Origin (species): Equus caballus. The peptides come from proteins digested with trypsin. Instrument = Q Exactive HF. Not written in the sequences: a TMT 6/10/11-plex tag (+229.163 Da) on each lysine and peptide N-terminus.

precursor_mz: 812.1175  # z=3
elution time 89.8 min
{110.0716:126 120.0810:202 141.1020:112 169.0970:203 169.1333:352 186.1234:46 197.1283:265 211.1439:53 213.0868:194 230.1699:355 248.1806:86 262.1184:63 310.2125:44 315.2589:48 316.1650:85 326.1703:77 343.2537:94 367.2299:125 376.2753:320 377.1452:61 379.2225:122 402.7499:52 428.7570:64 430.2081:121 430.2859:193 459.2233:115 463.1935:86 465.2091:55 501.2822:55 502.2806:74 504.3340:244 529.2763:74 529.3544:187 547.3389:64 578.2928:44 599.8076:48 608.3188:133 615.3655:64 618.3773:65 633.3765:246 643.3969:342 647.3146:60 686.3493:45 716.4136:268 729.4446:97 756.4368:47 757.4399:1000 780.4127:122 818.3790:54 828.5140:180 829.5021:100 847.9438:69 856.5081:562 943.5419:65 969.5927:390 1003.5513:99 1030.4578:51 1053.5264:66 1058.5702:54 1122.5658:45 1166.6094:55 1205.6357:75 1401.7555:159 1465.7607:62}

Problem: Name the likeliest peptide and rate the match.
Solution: ISVNNVLPVFDNLM[Oxidation]EQK
Match confidence: very high

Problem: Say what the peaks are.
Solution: 120.08 [immonium F] | 169.13 [internal-PV-CO] | 197.13 [internal-PV] | 211.14 [internal-LP] | 230.17 [intact tag] | 310.21 [internal-VLP] | 315.26 [a1] | 343.25 [b1] | 376.28 [y1] | 377.15 [internal-FDN] | 430.29 [b2] | 459.22 [internal-PVFD] | 504.33 [y2] | 529.35 [b3] | 615.37 [y3-H2O] | 633.38 [y3] | 643.40 [b4] | 686.35 [internal-PVFDNL] | 716.41 [y4-CH4SO] | 729.44 [a5] | 757.44 [b5] | 780.41 [y4] | 828.51 [a6] | 829.50 [y5-CH4SO] | 856.51 [b6] | 943.54 [y6-CH4SO] | 969.59 [b7] | 1058.57 [y7-CH4SO] | 1122.57 [y7] | 1205.64 [y8-CH4SO] | 1401.76 [y10-CH4SO] | 1465.76 [y10]